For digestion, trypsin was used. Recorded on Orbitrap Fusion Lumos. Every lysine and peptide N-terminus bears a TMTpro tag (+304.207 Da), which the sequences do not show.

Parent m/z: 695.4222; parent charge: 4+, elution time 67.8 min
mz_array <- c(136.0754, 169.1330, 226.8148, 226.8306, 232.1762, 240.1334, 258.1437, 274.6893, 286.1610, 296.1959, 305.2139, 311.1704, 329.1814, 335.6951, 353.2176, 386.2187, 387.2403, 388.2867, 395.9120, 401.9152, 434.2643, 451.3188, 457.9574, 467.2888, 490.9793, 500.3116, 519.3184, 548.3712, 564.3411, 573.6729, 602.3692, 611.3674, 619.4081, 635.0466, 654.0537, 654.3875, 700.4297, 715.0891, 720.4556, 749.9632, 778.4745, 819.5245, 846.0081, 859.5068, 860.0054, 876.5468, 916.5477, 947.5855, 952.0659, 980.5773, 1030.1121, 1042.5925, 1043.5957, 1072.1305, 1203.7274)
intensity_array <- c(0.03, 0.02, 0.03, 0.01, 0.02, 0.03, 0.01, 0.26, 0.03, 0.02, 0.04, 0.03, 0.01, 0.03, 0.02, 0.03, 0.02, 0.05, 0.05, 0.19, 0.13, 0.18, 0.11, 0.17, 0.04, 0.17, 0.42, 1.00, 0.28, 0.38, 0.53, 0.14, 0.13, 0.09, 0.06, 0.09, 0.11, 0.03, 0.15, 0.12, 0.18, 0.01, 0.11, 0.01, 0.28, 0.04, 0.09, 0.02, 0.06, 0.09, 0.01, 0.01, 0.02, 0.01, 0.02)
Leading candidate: EHVTKPVVGYIAGVTAPK
Reliability: almost certain, 99%
Modifications: only the fixed ones
Chemical formula: C110[13C]21H215N25[15N]6O33
Precursor mass error: -1.0 ppm
Explained intensity: 85%
Assignments:
  136.0754 imm Y
  240.1334 int. GVT-H2O
  258.1437 int. GVT
  274.6893 y2++
  286.1610 b2++
  296.1959 int. PVV
  305.2139 whole tag
  329.1814 int. AGVT
  335.6951 b3++
  353.2176 int. PVVG
  386.2187 b4++
  401.9152 b5+++
  451.3188 y1
  467.2888 b7+++
  500.3116 b8+++
  519.3184 b9+++
  548.3712 y2
  573.6729 b10+++
  602.3692 b5++
  611.3674 b11+++
  619.4081 y3
  635.0466 b12+++
  654.0537 b13+++
  654.3875 b13+++ isotope
  700.4297 b7++
  720.4556 y4
  749.9632 b8++
  778.4745 b9++
  819.5245 y5
  860.0054 b10++
  876.5468 y6
  916.5477 b11++
  947.5855 y7
  952.0659 b12++
  980.5773 b13++
  1030.1121 b14++
  1072.1305 b15-NH3++
  1203.7274 b5